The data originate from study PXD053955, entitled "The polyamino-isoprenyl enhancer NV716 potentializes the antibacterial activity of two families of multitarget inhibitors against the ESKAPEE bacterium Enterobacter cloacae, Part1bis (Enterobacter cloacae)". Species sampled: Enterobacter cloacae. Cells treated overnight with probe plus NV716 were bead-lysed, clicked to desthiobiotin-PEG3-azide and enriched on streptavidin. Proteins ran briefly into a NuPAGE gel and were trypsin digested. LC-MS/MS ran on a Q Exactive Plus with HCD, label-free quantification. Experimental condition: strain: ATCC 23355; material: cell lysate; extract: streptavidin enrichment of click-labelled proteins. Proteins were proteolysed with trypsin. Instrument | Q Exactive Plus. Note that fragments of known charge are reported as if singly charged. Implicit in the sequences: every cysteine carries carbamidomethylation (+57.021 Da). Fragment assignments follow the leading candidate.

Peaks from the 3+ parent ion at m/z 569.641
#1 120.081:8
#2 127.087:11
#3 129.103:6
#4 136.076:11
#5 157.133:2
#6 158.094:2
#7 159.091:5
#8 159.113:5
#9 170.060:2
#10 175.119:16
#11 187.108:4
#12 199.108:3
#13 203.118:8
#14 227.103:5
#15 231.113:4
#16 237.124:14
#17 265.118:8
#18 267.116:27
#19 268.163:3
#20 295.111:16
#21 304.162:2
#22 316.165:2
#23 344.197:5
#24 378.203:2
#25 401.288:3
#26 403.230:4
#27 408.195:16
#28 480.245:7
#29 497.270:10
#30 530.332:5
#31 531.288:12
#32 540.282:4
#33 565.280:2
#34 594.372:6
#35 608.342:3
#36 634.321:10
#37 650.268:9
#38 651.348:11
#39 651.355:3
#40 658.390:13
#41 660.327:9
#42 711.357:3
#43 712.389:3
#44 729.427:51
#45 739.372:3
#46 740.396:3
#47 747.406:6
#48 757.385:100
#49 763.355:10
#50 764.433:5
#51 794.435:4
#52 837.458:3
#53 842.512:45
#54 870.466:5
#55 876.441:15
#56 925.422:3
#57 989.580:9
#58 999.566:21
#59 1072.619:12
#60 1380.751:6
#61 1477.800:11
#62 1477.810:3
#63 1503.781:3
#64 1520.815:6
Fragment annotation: y1 (175.119); y2 (304.162); y3 (403.230); y4 (531.288); y5 (660.327); y6 (757.385); y7 (870.466); y12^2 (712.389); y13 (1520.815); b2 (187.108); b8 (837.458); y1-17 (158.094); y6-18 (739.372); y13-17 (1503.781); a2 (159.113); internal PGL (268.163); internal PPGLD (480.245); internal DK[Carbamyl]LP (497.270); internal PPGLDK[Carbamyl] (651.348)
Potential peptides:
  VSPPGLDK[Carbamyl]LPEQVER - more likely than not, 80%
  [Carbamyl]-VSPPGLDKLPEQVER - less likely, 10%
Localization is not certain.